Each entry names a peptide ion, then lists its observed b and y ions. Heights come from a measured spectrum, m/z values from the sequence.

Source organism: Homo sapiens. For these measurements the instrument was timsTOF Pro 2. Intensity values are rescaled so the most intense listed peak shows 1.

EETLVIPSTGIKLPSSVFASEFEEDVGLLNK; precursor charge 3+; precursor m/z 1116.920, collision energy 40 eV
473.22=0.157 (b4)
572.29=0.627 (b5)
685.38=0.336 (b6)
758.44=1.000 (y7)
887.48=0.642 (y8)
985.55=0.373 (b19++)
1016.53=0.164 (y9)
1029.06=0.813 (b20++)
1292.64=0.246 (y11)
1332.69=0.440 (y25++)
1379.67=0.231 (y12)
1389.23=0.478 (y26++)
1438.77=0.634 (y27++)
1488.26=0.522 (b28++)

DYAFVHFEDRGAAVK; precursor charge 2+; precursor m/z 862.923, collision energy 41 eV
350.13=0.868 (b3)
596.27=0.398 (b5)
601.38=0.940 (y6)
716.40=0.385 (y7)
733.33=0.235 (b6)
845.45=0.283 (y8)
992.52=0.374 (y9)
1009.44=0.277 (b8)
1129.57=1.000 (y10)
1228.64=0.163 (y11)
1280.57=0.301 (b10)

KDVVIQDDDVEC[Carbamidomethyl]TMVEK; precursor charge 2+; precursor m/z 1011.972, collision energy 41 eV
442.27=0.688 (b4)
555.35=1.000 (b5)
683.41=0.602 (b6)
767.34=0.936 (y6)
896.39=0.097 (y7)
913.46=0.688 (b8)
1256.60=0.677 (b11)

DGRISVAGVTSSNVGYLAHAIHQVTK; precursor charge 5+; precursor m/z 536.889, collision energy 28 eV
248.16=0.604 (y2)
329.16=0.349 (b3)
442.24=0.278 (b4)
467.27=0.410 (y8++)
475.29=0.429 (y4)
478.76=0.292 (b10++)
502.79=0.533 (y9++)
529.27=0.274 (b5)
559.33=0.523 (y10++)
612.35=0.509 (y5)
628.34=0.783 (b6)
640.86=0.415 (y11++)
669.37=0.500 (y12++)
699.38=0.330 (b7)
718.90=0.410 (y13++)
756.40=1.000 (b8)
796.47=0.528 (y7)
819.44=0.594 (y15++)
855.47=0.330 (b9)
862.96=0.490 (y16++)
913.48=0.523 (y17++)
933.53=0.523 (y8)
956.52=0.151 (b10)
1004.56=0.274 (y9)
1280.71=0.401 (y11)

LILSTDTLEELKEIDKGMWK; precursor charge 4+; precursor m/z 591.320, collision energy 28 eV
744.41=0.388 (b7)
753.39=1.000 (y12++)
860.45=0.687 (y14++)
917.97=0.388 (y15++)
968.49=0.640 (y16++)
1006.50=0.428 (y8)
1012.01=0.939 (y17++)

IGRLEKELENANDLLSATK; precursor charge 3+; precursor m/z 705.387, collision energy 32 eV
248.16=0.764 (y2)
319.20=0.586 (y3)
406.23=0.599 (y4)
431.24=0.732 (y8++)
440.30=0.937 (b4)
470.28=0.923 (b8++)
519.31=0.510 (y5)
534.81=0.605 (b9++)
588.30=1.000 (y11++)
591.83=0.663 (b10++)
627.35=0.497 (b11++)
632.40=0.892 (y6)
684.37=0.828 (b12++)
697.44=0.669 (b6)
709.36=0.299 (y13++)
741.88=0.732 (b13++)
747.42=0.949 (y7)
773.41=0.522 (y14++)
798.42=0.618 (b14++)
826.48=0.414 (b7)
837.93=0.694 (y15++)
861.47=0.401 (y8)
898.48=0.624 (b16++)
932.50=0.357 (y9)
934.00=0.701 (b17++)
984.52=0.758 (b18++)
1046.55=0.630 (y10)
1068.60=0.497 (b9)
1175.59=0.408 (y11)
1288.67=0.344 (y12)

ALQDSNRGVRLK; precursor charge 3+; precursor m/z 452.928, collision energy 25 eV
313.19=0.263 (b3)
416.30=0.338 (y3)
465.29=0.330 (y8++)
515.25=0.285 (b5)
522.80=0.291 (y9++)
572.39=0.216 (y5)
586.83=1.000 (y10++)
643.37=0.169 (y11++)

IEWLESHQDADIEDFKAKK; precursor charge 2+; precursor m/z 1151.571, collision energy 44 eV
621.41=0.426 (y5)
736.44=0.931 (y6)
865.48=0.564 (y7)
978.56=0.842 (y8)
1138.52=0.456 (b9)
1164.63=1.000 (y10)
1407.71=0.505 (y12)

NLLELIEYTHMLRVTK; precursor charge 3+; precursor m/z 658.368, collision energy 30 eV
228.13=0.260 (b2)
341.22=0.162 (b3)
470.26=0.212 (b4)
503.33=0.079 (y4)
574.82=0.327 (y9++)
583.34=0.057 (b5)
639.34=0.155 (y10++)
695.88=0.219 (y11++)
696.43=0.217 (b6)
747.45=0.110 (y6)
752.42=0.212 (y12++)
816.94=0.377 (y13++)
873.48=1.000 (y14++)
884.51=0.083 (y7)
930.03=0.238 (y15++)
985.56=0.177 (y8)
1148.62=0.019 (y9)
1277.67=0.081 (y10)
1390.75=0.139 (y11)
1626.87=0.015 (b13)

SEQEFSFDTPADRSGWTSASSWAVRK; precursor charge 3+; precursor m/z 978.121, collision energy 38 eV
345.14=0.521 (b3)
402.28=0.352 (y3)
474.18=0.676 (b4)
621.25=0.613 (b5)
659.40=0.162 (y5)
668.34=1.000 (y12++)
708.28=0.570 (b6)
789.91=0.648 (y14++)
855.35=0.387 (b7)
981.99=0.641 (y18++)
1039.51=0.718 (y19++)
1156.56=0.239 (y21++)
1358.64=0.472 (y24++)

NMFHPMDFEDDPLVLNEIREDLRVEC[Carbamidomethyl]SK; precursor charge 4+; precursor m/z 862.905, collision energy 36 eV
393.16=0.827 (b3)
446.24=1.000 (y7++)
523.22=0.268 (y4)
530.22=0.708 (b4)
758.31=0.488 (b6)
824.41=0.315 (y13++)
880.95=0.315 (y14++)
891.47=0.543 (y7)
930.49=0.669 (y15++)
987.03=0.701 (y16++)
1035.55=0.725 (y17++)
1093.07=0.984 (y18++)
1215.10=0.488 (y20++)
1279.57=0.701 (b21++)
1379.50=0.142 (b11)
1589.64=0.079 (b13)

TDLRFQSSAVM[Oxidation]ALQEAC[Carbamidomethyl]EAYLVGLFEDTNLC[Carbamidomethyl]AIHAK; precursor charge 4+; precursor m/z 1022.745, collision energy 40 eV
355.21=0.271 (y3)
486.27=0.265 (b4)
503.75=0.284 (b9++)
514.27=0.284 (y9++)
553.29=0.710 (b10++)
571.78=0.331 (y10++)
626.80=0.726 (b11++)
633.34=0.265 (b5)
636.31=0.501 (y11++)
662.32=1.000 (b12++)
709.84=0.259 (y12++)
718.86=0.334 (b13++)
761.39=0.227 (b6)
782.89=0.278 (b14++)
794.89=0.170 (y14++)
812.44=0.262 (y7)
844.43=0.394 (y15++)
847.41=0.536 (b15++)
848.43=0.167 (b7)
882.93=0.372 (b16++)
900.97=0.492 (y16++)
926.49=0.230 (y8)
935.46=0.192 (b8)
962.95=0.221 (b17++)
982.50=0.192 (y17++)
1006.50=0.492 (b9)
1018.02=0.300 (y18++)
1027.47=0.458 (b18++)
1027.54=0.385 (y9)
1062.99=0.214 (b19++)
1082.54=0.542 (y19++)
1105.56=0.319 (b10)
1142.56=0.142 (y10)
1144.52=0.218 (b20++)
1162.56=0.325 (y20++)
1198.07=0.530 (y21++)
1201.06=0.246 (b21++)
1252.60=0.104 (b11)
1262.60=0.224 (y22++)
1323.64=0.249 (b12)
1326.63=0.470 (y23++)
1335.65=0.173 (b24++)
1383.17=0.199 (y24++)
1418.67=0.110 (y12)
1418.69=0.227 (y25++)
1436.72=0.164 (b13)
1492.20=0.334 (y26++)
1564.78=0.177 (b14)

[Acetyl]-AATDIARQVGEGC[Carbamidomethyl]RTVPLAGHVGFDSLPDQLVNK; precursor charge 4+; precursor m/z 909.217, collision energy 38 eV
261.16=1.000 (y2)
360.22=0.432 (y3)
473.31=0.394 (y4)
601.37=0.268 (y5)
716.38=0.559 (y13++)
716.39=0.563 (y6)
741.39=0.493 (b7)
784.91=0.380 (y14++)
813.42=0.460 (y15++)
813.45=0.643 (y7)
864.43=0.460 (b16++)
905.48=0.540 (y17++)
926.53=0.437 (y8)
954.00=0.305 (y18++)
968.52=0.399 (b9)
969.50=0.512 (b18++)
1005.02=0.408 (b19++)
1013.56=0.230 (y9)
1033.53=0.413 (b20++)
1102.06=0.352 (b21++)
1128.59=0.362 (y10)
1151.59=0.127 (b22++)
1154.58=0.286 (b11)
1275.66=0.113 (y11)
1332.68=0.347 (y12)
1333.67=0.155 (y25++)
1371.63=0.235 (b13)
1431.75=0.314 (y13)